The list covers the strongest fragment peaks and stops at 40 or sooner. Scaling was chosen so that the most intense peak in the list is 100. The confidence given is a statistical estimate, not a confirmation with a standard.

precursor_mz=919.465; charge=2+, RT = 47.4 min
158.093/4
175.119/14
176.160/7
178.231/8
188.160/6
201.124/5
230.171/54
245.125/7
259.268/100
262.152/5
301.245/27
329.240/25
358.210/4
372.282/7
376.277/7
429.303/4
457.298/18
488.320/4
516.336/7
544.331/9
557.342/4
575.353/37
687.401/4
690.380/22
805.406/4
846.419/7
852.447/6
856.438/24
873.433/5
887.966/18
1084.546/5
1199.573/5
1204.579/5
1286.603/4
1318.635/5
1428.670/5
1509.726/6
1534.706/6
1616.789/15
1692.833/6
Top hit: [TMT6plex]-VQSM[Oxidation]NDIDDSIISR
Confidence: very high, 99%
Theoretical neutral mass: 1836.9090 Da
Matched intensity: 56%
Cleavages seen: 9 of 13
Species: Bacillus subtilis
Precursor neutral mass: 1836.915 Da
Termini: one end was not made by the enzyme
Order not shown by the fragments: M4-N5, D6-D8
Ions assigned:
  175.12 y1
  262.15 y2
  488.32 y4
  575.35 y5
  690.38 y6
  329.24 b1
  457.30 b2
  544.33 b3
  805.41 b5
  158.09 y1-NH3
  245.13 y2-NH3
  358.21 y3-NH3
  557.34 y5-H2O
  856.44 b6-CH4SO
  1084.55 b8-CH4SO
  1199.57 b9-CH4SO
  1286.60 b10-CH4SO
  301.25 a1
  429.30 a2
  516.34 a3
  230.17 whole tag

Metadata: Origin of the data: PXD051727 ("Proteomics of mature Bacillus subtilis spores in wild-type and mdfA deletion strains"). The sample is from Bacillus subtilis PY79. Sample details: strain: PY79; material: mature spores; extract: high pH reversed-phase peptide fraction; fraction: 1. Cleavage enzyme: trypsin. The instrument in this experiment was Orbitrap Fusion.